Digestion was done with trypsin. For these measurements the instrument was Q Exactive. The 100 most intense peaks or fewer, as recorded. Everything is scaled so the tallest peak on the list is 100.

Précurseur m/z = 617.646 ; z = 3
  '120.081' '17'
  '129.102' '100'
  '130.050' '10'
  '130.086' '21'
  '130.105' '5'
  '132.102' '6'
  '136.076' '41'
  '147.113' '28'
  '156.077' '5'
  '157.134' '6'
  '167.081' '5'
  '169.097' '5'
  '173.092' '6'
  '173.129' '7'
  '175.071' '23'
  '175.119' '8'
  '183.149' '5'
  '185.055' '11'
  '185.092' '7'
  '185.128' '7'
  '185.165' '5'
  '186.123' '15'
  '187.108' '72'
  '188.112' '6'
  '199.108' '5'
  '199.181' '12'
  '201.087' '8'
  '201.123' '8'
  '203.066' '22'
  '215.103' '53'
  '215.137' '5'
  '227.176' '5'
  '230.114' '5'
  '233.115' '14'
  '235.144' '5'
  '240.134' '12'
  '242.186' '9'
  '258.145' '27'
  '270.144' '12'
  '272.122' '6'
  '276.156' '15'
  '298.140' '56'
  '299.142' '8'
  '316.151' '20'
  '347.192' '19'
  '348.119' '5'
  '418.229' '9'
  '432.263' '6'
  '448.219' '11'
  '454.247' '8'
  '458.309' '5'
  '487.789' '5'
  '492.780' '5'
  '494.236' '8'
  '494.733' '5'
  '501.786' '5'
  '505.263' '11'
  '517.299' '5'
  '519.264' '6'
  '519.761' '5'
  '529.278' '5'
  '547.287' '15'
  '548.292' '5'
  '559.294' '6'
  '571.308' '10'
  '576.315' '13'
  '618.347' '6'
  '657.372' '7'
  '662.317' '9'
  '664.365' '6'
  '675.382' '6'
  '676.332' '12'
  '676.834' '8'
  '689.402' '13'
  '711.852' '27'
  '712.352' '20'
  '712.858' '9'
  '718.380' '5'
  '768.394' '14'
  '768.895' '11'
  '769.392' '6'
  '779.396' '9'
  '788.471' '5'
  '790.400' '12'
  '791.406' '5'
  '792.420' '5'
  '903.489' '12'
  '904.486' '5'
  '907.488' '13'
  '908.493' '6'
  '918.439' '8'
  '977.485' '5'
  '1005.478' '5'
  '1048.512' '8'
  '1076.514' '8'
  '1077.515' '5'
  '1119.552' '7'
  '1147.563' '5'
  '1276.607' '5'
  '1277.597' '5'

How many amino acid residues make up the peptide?
Number of residues: 17.

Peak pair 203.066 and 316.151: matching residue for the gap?
The match is leucine or isoleucine (L/I): gap 113.085, residue mass 113.084.

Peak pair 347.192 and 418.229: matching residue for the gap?
gap=71.037; residue=alanine (A); residue mass=71.037

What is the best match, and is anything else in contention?
DSLLAAVRDNYQSAAEK (99%)

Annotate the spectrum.
mz,ion
129.102,y1-H2O
130.086,y1-NH3
130.105,y1-H2O iso1
136.076,Y immonium
147.113,y1
175.071,a2
185.055,b2-H2O
203.066,b2
230.114,int SAA
258.145,y2-H2O
272.122,int AAE
276.156,y2
298.140,b3-H2O
299.142,b3-H2O iso1
316.151,b3
347.192,y3
418.229,y4
505.263,y5
571.308,b6
676.332,y12(2+)
676.834,y12(2+) iso1
711.852,y13(2+)
712.352,y13(2+) iso1
712.858,y13(2+) iso2
768.394,y14(2+)
768.895,y14(2+) iso1
769.392,y14(2+) iso2

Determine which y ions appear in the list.
y1, y2, y3, y4, y5, y12, y13 and y14.